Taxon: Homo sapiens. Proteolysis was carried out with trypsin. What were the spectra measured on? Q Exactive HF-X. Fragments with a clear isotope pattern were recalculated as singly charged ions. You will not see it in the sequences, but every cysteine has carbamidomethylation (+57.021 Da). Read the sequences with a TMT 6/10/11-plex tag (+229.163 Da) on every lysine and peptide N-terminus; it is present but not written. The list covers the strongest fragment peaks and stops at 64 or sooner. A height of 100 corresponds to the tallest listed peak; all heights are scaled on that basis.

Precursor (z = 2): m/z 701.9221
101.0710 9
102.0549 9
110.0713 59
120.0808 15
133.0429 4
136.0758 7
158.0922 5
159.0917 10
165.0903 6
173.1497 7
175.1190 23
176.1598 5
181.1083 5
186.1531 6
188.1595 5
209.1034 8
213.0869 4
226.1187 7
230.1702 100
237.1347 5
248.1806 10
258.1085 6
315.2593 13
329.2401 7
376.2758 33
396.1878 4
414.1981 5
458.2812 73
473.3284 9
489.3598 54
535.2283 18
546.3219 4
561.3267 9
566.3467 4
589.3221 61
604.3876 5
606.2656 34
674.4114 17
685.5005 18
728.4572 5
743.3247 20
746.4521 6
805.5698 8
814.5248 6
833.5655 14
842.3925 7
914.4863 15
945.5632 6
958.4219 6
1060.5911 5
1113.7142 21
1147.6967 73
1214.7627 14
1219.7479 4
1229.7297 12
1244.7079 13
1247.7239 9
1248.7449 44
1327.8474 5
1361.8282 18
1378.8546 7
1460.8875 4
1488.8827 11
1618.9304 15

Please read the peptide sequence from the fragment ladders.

Precursor m/z = 701.9221, charge = 2+, neutral mass = 1401.830 Da.

y series, read from the C-terminus, starting from water plus a proton (19.018):
y1 376.2758: +357.2580 = K(+229.16)
y2 489.3598: +113.0840 = L/I
y3 604.3876: +115.0278 = D
y5 814.5248: +210.1372 = a gap that fits L/I + P (order open)
y6 945.5632: +131.0384 = M
y7 1060.5911: +115.0279 = D
MH+ minus the last y ion: 342.25 = L/I with the terminal +229.16

b ions read from the N-terminal end; the starting point is a proton (1.007):
b2 458.2812: +457.2739 = a gap that fits D + L/I, or E + V, or M + P, after taking off the terminal +229.16 (order open)
b3 589.3221: +131.0409 = M
b(n) 914.4863: +325.1642 = a gap that this step does not resolve
MH+ less water exceeds the last b ion by 470.34, corresponding to a gap that fits K(+229.16) + L/I (order open)

Putting the steps together: LDM<210.1372>DLK. This is not a full sequence. L = Leu or Ile.

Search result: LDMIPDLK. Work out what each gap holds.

210.1372 = IP (calculated 210.137)
Its calculated mass is 1401.831 Da, and the precursor gives 1401.830.

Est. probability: 0.98
Labelled peaks:
230.1702,intact tag
315.2593,a(1)
376.2758,y(1)
458.2812,b(2)
489.3598,y(2)
561.3267,a(3)
589.3221,b(3)
604.3876,y(3)
814.5248,y(5)
914.4863,b(6)
945.5632,y(6)
1060.5911,y(7)